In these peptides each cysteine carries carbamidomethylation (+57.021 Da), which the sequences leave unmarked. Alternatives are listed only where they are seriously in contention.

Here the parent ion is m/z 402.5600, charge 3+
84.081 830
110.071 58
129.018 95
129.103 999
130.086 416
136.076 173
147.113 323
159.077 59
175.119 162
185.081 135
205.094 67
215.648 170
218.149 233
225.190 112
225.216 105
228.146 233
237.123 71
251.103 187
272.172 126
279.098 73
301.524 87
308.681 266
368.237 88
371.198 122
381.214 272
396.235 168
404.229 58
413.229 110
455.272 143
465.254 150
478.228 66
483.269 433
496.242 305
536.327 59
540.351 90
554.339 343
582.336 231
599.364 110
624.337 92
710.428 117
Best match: RAPASVKN(+0.98)YAK [0.99]
Modifications: deamidation on N8
Error: +1.4 ppm
Intensity explained: 76%
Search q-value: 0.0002
Precursor neutral mass: 1204.658 Da
Fragment matches: y1-H2O 129.10; immonium K-NH3 84.08; b5 483.27; y1-NH3 130.09; a6 554.34; y1 147.11; y4 496.24; y3 381.21; b2 228.15; y2 218.15; b6 582.34; internal N(+0.98)Y-CO 251.10; immonium Y 136.08; b4 396.24; b5-H2O 465.25; a5 455.27; b7 710.43; b8^2+ 413.23; y5 624.34; internal N(+0.98)Y 279.10; y4-H2O 478.23; internal AS 159.08; b8-H2O^2+ 404.23

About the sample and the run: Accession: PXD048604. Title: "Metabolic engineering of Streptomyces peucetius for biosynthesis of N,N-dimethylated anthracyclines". The sample material stems from Streptomyces peucetius subsp. caesius. The protein sample was treated with trypsin for digestion. Acquired on Q Exactive HF with HCD.